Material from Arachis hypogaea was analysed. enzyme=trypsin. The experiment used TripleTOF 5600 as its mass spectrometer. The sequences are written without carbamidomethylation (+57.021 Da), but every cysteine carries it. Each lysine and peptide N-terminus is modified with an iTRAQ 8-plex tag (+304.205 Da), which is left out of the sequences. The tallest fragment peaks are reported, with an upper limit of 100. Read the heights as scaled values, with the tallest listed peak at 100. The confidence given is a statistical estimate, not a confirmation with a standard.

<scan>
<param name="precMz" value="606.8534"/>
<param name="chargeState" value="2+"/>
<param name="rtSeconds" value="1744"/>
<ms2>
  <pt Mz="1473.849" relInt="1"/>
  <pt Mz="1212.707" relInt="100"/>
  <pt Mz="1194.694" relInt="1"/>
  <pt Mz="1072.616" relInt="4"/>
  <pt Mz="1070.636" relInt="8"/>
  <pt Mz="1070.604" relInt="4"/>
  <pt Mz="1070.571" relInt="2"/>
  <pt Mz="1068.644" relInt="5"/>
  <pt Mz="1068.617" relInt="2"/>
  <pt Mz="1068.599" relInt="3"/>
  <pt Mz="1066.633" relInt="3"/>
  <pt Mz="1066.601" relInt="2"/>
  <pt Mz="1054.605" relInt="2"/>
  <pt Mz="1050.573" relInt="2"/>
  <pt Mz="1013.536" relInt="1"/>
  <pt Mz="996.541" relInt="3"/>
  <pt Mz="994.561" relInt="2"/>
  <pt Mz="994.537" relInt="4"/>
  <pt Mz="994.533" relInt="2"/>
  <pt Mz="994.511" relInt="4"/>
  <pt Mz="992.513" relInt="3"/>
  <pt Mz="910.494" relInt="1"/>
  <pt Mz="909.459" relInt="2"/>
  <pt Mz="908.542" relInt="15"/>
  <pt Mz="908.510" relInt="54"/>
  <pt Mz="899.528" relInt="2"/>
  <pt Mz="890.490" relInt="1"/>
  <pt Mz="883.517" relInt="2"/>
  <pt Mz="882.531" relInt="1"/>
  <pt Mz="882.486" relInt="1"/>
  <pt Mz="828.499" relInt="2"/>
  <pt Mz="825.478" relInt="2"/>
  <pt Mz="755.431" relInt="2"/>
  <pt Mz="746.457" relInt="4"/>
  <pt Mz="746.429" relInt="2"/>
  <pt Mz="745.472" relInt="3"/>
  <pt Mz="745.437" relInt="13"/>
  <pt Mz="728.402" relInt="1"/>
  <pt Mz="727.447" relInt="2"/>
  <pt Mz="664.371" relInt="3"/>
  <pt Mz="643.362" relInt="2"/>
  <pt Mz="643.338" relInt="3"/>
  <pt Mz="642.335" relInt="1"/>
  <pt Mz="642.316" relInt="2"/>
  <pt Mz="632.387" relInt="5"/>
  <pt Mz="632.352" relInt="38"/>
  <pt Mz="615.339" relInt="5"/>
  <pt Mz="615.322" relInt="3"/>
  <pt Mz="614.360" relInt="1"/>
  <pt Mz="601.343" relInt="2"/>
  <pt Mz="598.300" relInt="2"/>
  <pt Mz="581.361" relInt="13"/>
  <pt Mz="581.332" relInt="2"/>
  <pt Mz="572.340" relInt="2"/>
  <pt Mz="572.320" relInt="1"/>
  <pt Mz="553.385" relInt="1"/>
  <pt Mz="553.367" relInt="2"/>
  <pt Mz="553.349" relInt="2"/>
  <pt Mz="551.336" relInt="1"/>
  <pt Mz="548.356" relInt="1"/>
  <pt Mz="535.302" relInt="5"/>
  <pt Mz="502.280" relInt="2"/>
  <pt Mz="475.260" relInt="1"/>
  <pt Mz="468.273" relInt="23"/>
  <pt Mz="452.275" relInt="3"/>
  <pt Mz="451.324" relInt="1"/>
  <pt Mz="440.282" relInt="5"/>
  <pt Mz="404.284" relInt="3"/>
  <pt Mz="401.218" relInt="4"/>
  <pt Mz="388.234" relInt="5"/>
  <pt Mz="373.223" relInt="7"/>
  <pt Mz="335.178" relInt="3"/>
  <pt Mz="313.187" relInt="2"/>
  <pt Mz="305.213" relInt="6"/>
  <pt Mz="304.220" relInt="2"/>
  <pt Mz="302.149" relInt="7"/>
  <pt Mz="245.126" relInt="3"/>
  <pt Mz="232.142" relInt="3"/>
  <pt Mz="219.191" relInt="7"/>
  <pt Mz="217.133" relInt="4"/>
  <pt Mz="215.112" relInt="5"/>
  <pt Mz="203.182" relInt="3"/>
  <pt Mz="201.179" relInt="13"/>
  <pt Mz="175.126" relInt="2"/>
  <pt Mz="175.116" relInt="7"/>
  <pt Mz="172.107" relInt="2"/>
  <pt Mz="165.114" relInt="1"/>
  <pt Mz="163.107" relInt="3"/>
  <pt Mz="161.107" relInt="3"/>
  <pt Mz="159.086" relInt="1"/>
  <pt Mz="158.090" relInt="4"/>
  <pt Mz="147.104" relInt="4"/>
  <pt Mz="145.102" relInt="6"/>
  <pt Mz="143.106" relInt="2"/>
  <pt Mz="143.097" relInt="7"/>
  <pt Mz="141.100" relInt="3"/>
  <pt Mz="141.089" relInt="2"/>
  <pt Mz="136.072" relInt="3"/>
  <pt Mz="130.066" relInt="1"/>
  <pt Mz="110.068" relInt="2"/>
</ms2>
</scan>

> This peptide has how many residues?
A total of 8 residues.

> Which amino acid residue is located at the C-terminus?
That is arginine (R).

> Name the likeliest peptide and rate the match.
1. YLPFGVGR - good

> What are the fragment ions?
| m/z | ion |
|---|---|
| 1212.707 | p |
| 632.352 | y6 |
| 468.273 | b1 |
| 581.361 | b2 |
| 745.437 | y7 |
| 302.149 | internal PFG |
| 373.223 | y7²⁺ |
| 175.116 | y1 |
| 305.213 | whole tag |
| 440.282 | a1 |
| 215.112 | y2-NH3 |
| 388.234 | y4 |
| 535.302 | y5 |
| 158.090 | y1-NH3 |
| 401.218 | internal PFGV |
| 615.322 | y6-NH3 |
| 232.142 | y2 |
| 553.367 | a2 |
| 825.478 | b4 |
| 882.486 | b5 |
| 728.402 | y7-NH3 |

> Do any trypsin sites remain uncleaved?
None.

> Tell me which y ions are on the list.
y1, y2, y4, y5, y6 and y7.